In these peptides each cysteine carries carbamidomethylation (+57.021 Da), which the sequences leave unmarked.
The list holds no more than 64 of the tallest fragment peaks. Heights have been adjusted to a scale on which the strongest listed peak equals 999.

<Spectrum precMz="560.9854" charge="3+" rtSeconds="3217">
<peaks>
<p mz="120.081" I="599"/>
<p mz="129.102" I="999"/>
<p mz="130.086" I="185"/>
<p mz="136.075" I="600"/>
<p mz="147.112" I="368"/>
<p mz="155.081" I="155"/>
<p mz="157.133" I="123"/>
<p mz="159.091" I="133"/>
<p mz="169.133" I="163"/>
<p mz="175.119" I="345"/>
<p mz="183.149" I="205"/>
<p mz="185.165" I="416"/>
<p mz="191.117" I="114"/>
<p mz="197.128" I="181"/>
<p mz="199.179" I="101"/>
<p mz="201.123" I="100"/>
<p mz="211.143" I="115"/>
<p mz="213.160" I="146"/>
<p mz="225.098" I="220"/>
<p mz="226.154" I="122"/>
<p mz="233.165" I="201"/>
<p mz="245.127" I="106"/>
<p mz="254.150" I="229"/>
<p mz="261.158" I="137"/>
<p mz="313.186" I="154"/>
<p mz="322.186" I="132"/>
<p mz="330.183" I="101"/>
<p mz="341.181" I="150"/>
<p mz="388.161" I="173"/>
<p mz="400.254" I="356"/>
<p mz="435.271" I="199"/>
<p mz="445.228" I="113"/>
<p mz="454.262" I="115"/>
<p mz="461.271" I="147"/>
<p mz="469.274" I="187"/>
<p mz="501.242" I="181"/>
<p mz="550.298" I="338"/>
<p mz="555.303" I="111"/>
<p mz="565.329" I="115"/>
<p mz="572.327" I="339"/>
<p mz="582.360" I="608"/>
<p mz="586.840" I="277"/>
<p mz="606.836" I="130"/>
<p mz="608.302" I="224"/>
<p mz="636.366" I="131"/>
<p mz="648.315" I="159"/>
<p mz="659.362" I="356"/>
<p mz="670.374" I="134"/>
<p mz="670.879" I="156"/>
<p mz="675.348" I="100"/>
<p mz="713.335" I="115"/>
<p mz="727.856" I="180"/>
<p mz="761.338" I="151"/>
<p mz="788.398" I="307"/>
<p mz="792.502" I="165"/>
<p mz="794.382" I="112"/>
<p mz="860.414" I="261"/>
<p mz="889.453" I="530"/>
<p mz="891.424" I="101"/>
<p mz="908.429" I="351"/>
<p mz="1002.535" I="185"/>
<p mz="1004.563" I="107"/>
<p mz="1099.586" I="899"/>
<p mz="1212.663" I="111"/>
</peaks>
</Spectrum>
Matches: {"KSGPVLPLTESHLFR": "99%"}
Calculated mass: 1679.9359 Da | Mass error: -0.9 ppm | Explained intensity: 56% | Backbone bonds with an ion: 10 of 14 | Protein match: Ig-like domain-containing protein (A0A7M7GIZ4) | Protein positions: 45-59 | Organism: Nasonia vitripennis | Precursor neutral mass: 1679.934 Da | Residues the ladder does not order: K1-V5
Peak labels:
y9	1099.59
b6	582.36
imm(F)	120.08
y7	889.45
int(VL-28)	185.17
y5	659.36
y1	175.12
y4	572.33
y9(2+)	550.30
y6	788.40
int(GPV)	254.15
int(SH)	225.10
int(LP-28)	183.15
int(LF-28)	233.17
y3	435.27
b5	469.27
y8	1002.54
int(PV)	197.13
b8	792.50
int(PV-28)	169.13
int(GP)	155.08
int(SGPV)	341.18
int(VL)	213.16
int(LF)	261.16
y2	322.19
y10(2+)	606.84
int(LP)	211.14
b6-17	565.33
y7(2+)	445.23
b11(2+)	555.30
y10	1212.66
b10-18	1004.56
y5(2+)	330.18
Probably mixed in: SYHIFYQM(+15.99)MSGAVK/3 at m/z 559.93, with y1 147.11, b3 388.16, y5 461.27, b4 501.24, b5 648.32

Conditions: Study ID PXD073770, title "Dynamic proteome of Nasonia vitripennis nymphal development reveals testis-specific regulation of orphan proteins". Material from Nasonia vitripennis was analysed. The proteins had been digested by trypsin. Analysis was carried out on Q Exactive HF.